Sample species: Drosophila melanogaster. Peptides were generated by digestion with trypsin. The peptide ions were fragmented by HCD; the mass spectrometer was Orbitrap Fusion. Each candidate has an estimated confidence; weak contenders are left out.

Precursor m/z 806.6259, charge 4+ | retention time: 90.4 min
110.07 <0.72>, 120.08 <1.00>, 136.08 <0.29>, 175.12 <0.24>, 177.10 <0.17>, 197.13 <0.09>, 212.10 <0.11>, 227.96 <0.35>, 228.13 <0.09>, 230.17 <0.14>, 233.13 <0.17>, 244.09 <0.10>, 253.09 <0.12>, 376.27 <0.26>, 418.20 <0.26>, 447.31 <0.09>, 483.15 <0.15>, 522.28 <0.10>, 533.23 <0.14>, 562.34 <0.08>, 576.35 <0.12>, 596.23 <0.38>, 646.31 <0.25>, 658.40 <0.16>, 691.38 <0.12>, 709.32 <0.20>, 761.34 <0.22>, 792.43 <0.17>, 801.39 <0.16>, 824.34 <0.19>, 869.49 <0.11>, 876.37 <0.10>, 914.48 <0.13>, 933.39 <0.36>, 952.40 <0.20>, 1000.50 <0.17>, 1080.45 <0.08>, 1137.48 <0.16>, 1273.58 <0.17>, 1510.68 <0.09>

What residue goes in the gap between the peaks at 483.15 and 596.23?
The spacing comes out at 113.08. That corresponds to leucine or isoleucine (L/I), residue mass 113.08.

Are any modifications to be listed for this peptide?
Modifications to report: none.

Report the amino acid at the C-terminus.
R = arginine.

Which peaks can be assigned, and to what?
[(175.12, "y1"), (418.20, "y3"), (533.23, "y4"), (646.31, "y5"), (761.34, "y6"), (876.37, "y7"), (933.39, "y8"), (1080.45, "y9"), (1137.48, "y10"), (1510.68, "y13"), (253.09, "b2"), (483.15, "b4"), (596.23, "b5"), (709.32, "b6"), (824.34, "b7"), (952.40, "b8"), (197.13, "int. VP"), (228.13, "int. LN"), (244.09, "int. DQ"), (110.07, "imm. H"), (120.08, "imm. F"), (136.08, "imm. Y")]

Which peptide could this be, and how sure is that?
HDDDLLDQLALNNHVPYLGFGDDLDNER
Conf.: very strong

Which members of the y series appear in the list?
y1, y3, y4, y5, y6, y7, y8, y9, y10 and y13.

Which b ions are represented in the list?
b2, b4, b5, b6, b7 and b8.